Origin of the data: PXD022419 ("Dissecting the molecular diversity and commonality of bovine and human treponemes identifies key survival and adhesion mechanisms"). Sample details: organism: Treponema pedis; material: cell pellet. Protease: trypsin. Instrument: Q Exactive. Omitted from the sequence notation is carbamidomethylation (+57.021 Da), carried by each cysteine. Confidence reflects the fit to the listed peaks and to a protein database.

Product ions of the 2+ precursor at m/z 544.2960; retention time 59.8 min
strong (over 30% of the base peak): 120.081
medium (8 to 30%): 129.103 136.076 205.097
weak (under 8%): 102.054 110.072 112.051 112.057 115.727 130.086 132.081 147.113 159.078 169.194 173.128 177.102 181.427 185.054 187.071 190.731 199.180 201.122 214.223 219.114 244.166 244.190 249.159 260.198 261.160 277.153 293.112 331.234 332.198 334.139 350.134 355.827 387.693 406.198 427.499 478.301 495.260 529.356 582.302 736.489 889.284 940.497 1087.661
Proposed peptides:
* FGEYLFALK (0.99)
Mods: none
Monoisotopic mass: 1086.5750 Da
Mass error: +2.3 ppm
Bonds covered: 6 of 8
Measured neutral mass: 1086.577 Da
Order taken from the database: F1-G2, Y4-L5
Peaks accounted for:
102.054: Imm-E
120.081: Imm-F
129.103: y1-H2O+
130.086: y1-NH3+
136.076: Imm-Y
147.113: y1+
159.078: GE-CO internal
177.102: a2+
187.071: GE internal
205.097: b2+
219.114: FA internal
249.159: YL-CO internal
260.198: y2+
261.160: LF internal
277.153: YL internal
293.112: EY internal
331.234: y3+
332.198: LFA internal
334.139: b3+
350.134: GEY internal
406.198: EYL internal
478.301: y4+
495.260: YLFA internal